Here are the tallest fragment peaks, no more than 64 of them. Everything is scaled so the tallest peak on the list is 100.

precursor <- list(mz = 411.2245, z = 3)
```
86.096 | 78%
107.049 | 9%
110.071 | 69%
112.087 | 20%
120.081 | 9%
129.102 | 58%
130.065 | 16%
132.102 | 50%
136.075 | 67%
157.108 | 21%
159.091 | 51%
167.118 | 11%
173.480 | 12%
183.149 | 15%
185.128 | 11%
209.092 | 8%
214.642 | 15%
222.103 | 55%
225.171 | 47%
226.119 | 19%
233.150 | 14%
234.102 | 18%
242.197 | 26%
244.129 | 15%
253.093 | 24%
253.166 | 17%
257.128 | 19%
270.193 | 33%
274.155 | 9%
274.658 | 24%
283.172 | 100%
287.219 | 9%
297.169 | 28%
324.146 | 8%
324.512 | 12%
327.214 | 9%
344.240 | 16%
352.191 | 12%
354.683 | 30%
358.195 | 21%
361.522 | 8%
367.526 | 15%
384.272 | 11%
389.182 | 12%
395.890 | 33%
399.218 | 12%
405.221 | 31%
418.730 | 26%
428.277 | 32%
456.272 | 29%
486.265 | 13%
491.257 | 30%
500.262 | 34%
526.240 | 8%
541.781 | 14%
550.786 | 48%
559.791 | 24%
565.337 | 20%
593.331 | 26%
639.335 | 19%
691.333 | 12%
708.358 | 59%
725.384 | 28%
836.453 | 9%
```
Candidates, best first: {"RLWHDKYTL": "99%"}
Modified residues: none | Molecular formula: C58H86N16O14 | Precursor error: +0.6 ppm | Backbone bonds with an ion: 7 of 8 | Precursor neutral mass: 1230.652 Da | Residues whose order the peaks leave open: R1-L2
Assigned peaks:
86.10	immonium L/I
110.07	immonium H
112.09	immonium R-NH3
132.10	y1
136.08	immonium Y
159.09	immonium W
233.15	y2
242.20	a2
244.13	int. DK
253.09	int. HD
253.17	b2-NH3
270.19	b2
297.17	b4 2+
324.15	int. WH
354.68	b5 2+
405.22	parent-H2O 3+
418.73	b6 2+
428.28	a3
456.27	b3
491.26	b7-H2O 2+
500.26	b7 2+
541.78	b8-H2O 2+
550.79	b8 2+
565.34	a4
593.33	b4
639.34	y5
691.33	b5-NH3
708.36	b5
836.45	b6

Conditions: Derived from Homo sapiens. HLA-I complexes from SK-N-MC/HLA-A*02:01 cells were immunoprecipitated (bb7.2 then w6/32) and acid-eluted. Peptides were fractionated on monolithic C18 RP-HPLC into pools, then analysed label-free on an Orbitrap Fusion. Experimental condition: run type: fraction series; strain: SK-N-MC expressing HLA-A*02:01; material: cells; health: Ewing sarcoma; treatment: interferon gamma; dose: 100 IU/mL; time: 24 h; extract: HLA class I peptides (bb7.2 immunoprecipitation); fraction: 10. A protease was not used on the sample before the peptides were measured. Instrument: Orbitrap Fusion (fragmentation by HCD).